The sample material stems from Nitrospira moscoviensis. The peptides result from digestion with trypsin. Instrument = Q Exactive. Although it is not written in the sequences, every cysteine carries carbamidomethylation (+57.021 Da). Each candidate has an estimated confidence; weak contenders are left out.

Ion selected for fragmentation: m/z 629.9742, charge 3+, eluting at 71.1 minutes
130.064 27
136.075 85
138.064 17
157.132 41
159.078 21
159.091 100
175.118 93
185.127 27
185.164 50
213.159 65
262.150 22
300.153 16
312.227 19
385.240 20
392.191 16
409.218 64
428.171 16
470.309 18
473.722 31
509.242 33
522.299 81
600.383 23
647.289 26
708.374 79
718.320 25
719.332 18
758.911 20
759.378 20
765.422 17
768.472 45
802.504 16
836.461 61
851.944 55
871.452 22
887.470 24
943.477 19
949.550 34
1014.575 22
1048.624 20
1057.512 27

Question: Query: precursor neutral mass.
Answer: 1886.901 Da, where the mass equals 3 times (m/z − 1.00728).

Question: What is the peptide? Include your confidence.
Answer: ASDVHHAIDAYWLFSR, 0.99

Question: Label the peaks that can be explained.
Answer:
ion	m/z
immonium Y	136.08
int. AI-CO	157.13
b2	159.08
immonium W	159.09
y1	175.12
int. AI	185.13
y2	262.15
int. AID	300.15
y3-NH3	392.19
y3	409.22
b9^2+	473.72
b10^2+	509.24
y4	522.30
b6	647.29
y5	708.37
b7	718.32
y6	871.45
y8	1057.51
Probably co-isolated: VLVIAYSAVGIR, 2+, precursor 630.88. Ions: b2 213.16, b3 312.23, y7 765.42, y8 836.46, y9 949.55